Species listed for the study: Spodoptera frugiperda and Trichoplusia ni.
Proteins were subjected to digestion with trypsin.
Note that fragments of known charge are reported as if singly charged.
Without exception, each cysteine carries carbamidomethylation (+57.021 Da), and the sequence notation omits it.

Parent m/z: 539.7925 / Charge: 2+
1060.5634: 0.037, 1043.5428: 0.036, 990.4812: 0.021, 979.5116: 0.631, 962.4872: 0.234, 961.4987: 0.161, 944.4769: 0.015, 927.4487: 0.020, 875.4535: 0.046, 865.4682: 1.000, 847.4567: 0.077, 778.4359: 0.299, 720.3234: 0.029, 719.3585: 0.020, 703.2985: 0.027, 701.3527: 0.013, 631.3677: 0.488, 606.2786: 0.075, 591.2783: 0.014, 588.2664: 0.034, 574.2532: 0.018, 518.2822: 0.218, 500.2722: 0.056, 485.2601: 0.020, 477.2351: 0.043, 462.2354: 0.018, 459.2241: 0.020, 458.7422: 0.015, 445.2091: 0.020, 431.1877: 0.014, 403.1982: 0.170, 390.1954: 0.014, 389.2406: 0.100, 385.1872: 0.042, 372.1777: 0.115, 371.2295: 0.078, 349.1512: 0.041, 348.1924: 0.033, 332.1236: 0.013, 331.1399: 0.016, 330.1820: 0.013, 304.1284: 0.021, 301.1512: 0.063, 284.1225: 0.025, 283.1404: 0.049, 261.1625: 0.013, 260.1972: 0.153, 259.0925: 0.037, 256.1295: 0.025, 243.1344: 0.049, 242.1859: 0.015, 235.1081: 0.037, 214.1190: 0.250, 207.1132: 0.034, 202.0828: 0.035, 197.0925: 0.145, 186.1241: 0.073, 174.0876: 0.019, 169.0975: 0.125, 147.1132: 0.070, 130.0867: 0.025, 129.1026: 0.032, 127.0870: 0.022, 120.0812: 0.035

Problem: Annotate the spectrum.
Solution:
y1 +K: 147.11
y2 +L: 260.20
y3 +E: 389.24
y4 +E: 518.28
y5 +L: 631.37
y6 +F: 778.44
y7 +S: 865.47
y8 +N: 979.51
b2 +VN: 214.12
b3 +S: 301.15
y1-H2O: 129.10
y1-NH3: 130.09
y2-H2O: 242.19
y3-H2O: 371.23
y4-H2O: 500.27
y7-H2O: 847.46
y8-H2O: 961.50
y8-NH3: 962.49
b2-NH3: 197.09
b3-H2O: 283.14
b3-NH3: 284.12
a2: 186.12
int NS-CO: 174.09
int NS: 202.08
int SF-CO: 207.11
int SF: 235.11
int LE: 243.13
int EE: 259.09
int FL: 261.16
int SFL-H2O: 330.18
int NSF-H2O: 331.14
int SFL: 348.19
int NSF: 349.15
int LEE: 372.18
int NSFL: 462.24
int SFLE: 477.24
int LEEL: 485.26
imm. F: 120.08

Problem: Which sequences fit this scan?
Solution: VNSFLEELK
Est. probability: 0.99

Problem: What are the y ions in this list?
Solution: y1, y2, y3, y4, y5, y6, y7 and y8.

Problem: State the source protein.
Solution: SFRICE_009650 (SFRICE_009650, A0A2H1WV81, Spodoptera frugiperda), residues 690 to 698 (other genes whose proteins hold it: 2).

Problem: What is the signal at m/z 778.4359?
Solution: The peak at m/z 778.4359 comes from y6, that is, the last 6 residues (FLEELK), charge 1+.

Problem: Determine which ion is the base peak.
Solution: m/z 865.4682: y7, the last 7 residues (SFLEELK), charge 1+.